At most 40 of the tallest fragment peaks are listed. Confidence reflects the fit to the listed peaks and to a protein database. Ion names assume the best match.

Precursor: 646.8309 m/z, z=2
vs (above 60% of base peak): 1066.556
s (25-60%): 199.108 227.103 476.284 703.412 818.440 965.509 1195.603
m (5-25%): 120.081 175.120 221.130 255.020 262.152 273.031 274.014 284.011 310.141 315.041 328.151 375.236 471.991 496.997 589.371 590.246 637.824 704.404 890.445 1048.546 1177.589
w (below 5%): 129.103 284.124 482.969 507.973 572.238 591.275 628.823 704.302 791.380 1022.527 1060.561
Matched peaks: 175.120 = y1 | 262.152 = y2 | 375.236 = y3 | 476.284 = y4 | 589.371 = y5 | 703.412 = y6 | 818.440 = y7 | 965.509 = y8 | 1066.556 = y9 | 1195.603 = y10 | 227.103 = b2 | 328.151 = b3 | 590.246 = b5 | 1048.546 = y9-H2O | 1177.589 = y10-H2O | 310.141 = b3-H2O | 572.238 = b5-H2O | 199.108 = a2 | 637.824 = precursor-H2O²⁺ | 120.081 = immonium F
Possible peptides:
- PETFDNITISR | 99%
Molecular formula: C56H89N15O20
Calculated mass: 1291.6408 Da
Mass error: +5.0 ppm
Matched intensity: 82%
Cleavages seen: 10 of 10
Order not fixed by the main ion series: none

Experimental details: The biological material was derived from Homo sapiens. Tandem mass spectra were obtained by HCD.